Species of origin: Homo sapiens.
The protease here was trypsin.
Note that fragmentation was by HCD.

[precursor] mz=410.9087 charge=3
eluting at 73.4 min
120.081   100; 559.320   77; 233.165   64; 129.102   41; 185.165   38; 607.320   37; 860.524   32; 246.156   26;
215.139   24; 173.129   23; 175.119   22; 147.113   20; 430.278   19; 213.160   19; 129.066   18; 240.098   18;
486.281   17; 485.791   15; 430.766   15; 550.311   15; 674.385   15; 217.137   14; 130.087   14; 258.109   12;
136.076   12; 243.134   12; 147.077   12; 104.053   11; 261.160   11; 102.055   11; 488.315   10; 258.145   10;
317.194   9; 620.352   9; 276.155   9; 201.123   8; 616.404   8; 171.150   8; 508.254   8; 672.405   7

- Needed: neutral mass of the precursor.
  It is 1229.704 Da, since (m/z − 1.00728) × 3 gives that value.

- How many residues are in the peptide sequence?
  Residue count: 10.

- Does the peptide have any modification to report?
  No, none.

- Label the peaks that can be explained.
  m/z 102.06: imm E
m/z 120.08: imm F
m/z 129.10: y(1)-H2O+
m/z 130.09: y(1)-NH3+
m/z 147.11: y(1)+
m/z 185.17: int LV-CO
m/z 213.16: int LV
m/z 215.14: a(2)+
m/z 240.10: int EQ-H2O
m/z 243.13: b(2)+
m/z 258.11: int EQ
m/z 258.15: y(2)-H2O+
m/z 276.16: y(2)+
m/z 430.77: y(7)++
m/z 485.79: y(8)-H2O++
m/z 486.28: y(8)-NH3++
m/z 550.31: y(9)-H2O++
m/z 559.32: y(9)++
m/z 616.40: y(5)+
m/z 860.52: y(7)+

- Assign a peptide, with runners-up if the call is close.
  IEQPFKLVEK (high)